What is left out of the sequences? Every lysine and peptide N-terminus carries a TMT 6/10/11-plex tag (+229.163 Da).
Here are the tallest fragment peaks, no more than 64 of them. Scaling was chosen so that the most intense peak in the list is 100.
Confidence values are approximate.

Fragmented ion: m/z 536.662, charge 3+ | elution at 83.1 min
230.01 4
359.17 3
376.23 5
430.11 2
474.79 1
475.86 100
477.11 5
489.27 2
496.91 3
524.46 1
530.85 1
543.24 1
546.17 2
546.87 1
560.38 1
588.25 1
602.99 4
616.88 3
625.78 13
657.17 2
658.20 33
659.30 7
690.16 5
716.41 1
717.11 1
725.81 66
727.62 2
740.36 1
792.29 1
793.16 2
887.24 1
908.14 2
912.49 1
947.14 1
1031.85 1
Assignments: no assignments
Best hit: no peptide assigned
Precursor neutral mass: 1606.964 Da

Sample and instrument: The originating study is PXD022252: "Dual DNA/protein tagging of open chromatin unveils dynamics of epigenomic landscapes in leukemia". Biological source: Homo sapiens. The study introduces iDAPT, a combined transposase/peroxidase method that tags DNA and proteins at accessible chromatin, and uses iDAPT-MS to identify proteins bound to open chromatin. It was applied to human leukemia cell lines, including granulocytic differentiation of acute promyelocytic leukemia cells. Conditions are multiplexed by TMT labelling within each run. Recorded for this sample: material: nuclear lysate; extract: streptavidin enrichment of biotin-tagged chromatin proteins. Protein cleavage by trypsin. MS instrument: LTQ Orbitrap | fragmentation: CID. Low-resolution MS/MS; allow 0.5 m/z on fragment masses.